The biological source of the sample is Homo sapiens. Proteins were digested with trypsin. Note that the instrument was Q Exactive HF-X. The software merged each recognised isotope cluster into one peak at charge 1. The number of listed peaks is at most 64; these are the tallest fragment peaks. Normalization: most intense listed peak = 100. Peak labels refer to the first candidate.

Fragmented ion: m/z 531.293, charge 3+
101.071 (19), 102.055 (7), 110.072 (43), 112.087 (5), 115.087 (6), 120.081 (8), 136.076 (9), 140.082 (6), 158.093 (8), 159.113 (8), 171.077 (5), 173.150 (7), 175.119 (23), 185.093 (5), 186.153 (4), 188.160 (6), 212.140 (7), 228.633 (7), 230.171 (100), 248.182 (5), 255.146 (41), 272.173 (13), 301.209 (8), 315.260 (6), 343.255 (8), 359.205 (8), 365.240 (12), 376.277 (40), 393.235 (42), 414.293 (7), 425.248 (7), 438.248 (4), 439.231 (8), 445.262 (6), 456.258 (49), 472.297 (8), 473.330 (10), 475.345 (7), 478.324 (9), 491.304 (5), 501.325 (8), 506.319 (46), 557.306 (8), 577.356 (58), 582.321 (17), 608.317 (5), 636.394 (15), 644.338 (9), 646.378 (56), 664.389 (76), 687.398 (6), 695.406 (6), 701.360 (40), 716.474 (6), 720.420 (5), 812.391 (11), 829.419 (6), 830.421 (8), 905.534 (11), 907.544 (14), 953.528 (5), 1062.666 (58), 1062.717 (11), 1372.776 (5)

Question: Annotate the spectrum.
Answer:
- 101.07: imm(Q)
- 112.09: imm(R-NH3)
- 136.08: imm(Y)
- 158.09: y1-NH3
- 175.12: y1
- 185.09: internal-PS
- 228.63: y4++
- 230.17: tag ion
- 255.15: y2-NH3
- 272.17: y2
- 359.21: y3
- 365.24: a1
- 393.24: b1
- 438.25: y4-H2O
- 439.23: y4-NH3
- 456.26: y4
- 478.32: a2
- 506.32: b2
- 557.31: y5
- 577.36: b3
- 636.39: a4
- 644.34: y6
- 646.38: b4-H2O
- 664.39: b4
- 701.36: y7
- 812.39: y8-NH3
- 829.42: y8

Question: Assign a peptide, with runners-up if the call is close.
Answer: (tmt)-YIASVQGSTPSPR
ID confidence: very high, 99%
Next best: none

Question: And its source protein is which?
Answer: E3 SUMO-protein ligase RanBP2 (RANBP2, P49792), residues 11 to 23.